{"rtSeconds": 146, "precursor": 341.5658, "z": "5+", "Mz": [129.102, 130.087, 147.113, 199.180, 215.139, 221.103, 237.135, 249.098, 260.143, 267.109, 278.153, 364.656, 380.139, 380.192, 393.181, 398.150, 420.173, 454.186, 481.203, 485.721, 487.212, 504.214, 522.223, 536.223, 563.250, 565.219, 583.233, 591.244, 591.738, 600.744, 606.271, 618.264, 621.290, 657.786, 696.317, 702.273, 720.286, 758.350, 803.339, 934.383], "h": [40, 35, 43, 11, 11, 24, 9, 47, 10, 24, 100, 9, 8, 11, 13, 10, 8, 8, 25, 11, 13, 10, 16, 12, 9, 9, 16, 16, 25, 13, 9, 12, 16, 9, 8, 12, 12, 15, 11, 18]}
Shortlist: {"IIEHMNAHHVEDMK": "99%"}
Modifications: none
Elemental formula: C72H114N22O22S2
Error: +0.4 ppm
Backbone bonds with an ion: 7 of 13
Taxon: Helicobacter pylori
Order not shown by the fragments: I1-H4, M5-H8
Peak labels: 147.113 (y1), 278.153 (y2), 393.181 (y3), 522.223 (y4), 621.290 (y5), 758.350 (y6), 606.271 (y10++), 129.102 (y1-H2O), 130.087 (y1-NH3), 260.143 (y2-H2O), 504.214 (y4-H2O), 199.180 (a2), 380.139 (EHM-H2O internal), 380.192 (IEH internal), 398.150 (EHM internal), 454.186 (HMNA internal), 481.203 (HVED internal)

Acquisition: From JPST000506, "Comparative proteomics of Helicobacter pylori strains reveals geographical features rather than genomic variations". Sample conditions: organism: Helicobacter pylori. The peptides result from digestion with trypsin.